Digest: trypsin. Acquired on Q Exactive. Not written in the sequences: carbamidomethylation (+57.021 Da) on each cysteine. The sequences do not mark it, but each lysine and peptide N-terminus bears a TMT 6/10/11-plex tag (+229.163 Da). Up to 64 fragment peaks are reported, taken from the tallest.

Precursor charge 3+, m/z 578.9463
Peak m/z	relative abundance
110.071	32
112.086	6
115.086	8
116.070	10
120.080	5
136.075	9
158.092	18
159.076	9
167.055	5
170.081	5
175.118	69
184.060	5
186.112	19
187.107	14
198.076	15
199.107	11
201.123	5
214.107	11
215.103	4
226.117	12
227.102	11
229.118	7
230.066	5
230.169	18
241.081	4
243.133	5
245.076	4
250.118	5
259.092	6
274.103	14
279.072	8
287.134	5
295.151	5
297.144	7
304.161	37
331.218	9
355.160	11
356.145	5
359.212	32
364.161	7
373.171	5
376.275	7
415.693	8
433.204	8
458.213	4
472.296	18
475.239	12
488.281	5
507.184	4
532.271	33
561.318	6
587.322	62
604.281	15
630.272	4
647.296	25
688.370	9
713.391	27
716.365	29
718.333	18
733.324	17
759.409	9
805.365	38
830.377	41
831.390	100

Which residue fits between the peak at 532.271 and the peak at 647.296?
Taking the difference yields 115.025, in agreement with aspartate (D), residue mass 115.027.

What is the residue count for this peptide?
Number of residues: 13.

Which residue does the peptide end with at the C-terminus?
The residue is arginine (R).

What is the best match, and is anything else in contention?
{"ELN[+0.9840]EDVSADVEER": "high"}

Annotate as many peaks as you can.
[(112.086, "imm R-17"), (158.092, "y1-17"), (159.076, "int SA"), (175.118, "y1"), (187.107, "int VS"), (201.123, "int LN[+0.9840]-28"), (215.103, "int DV"), (229.118, "int LN[+0.9840]"), (230.169, "cleaved tag"), (241.081, "int EE-18"), (245.076, "int N[+0.9840]E"), (259.092, "int EE"), (274.103, "int SAD"), (287.134, "y2-17"), (304.161, "y2"), (331.218, "a1"), (359.212, "b1"), (373.171, "int DVSA"), (433.204, "y3"), (472.296, "b2"), (532.271, "y4"), (587.322, "b3"), (630.272, "y5-17"), (647.296, "y5"), (688.370, "a4"), (716.365, "b4"), (718.333, "y6"), (805.365, "y7"), (831.390, "b5")]

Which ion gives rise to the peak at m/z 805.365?
The peak at m/z 805.365 is the ion y7, which here means the last 7 residues (SADVEER), charge 1+.

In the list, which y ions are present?
y1, y2, y3, y4, y5, y6 and y7.

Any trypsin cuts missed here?
No site was missed.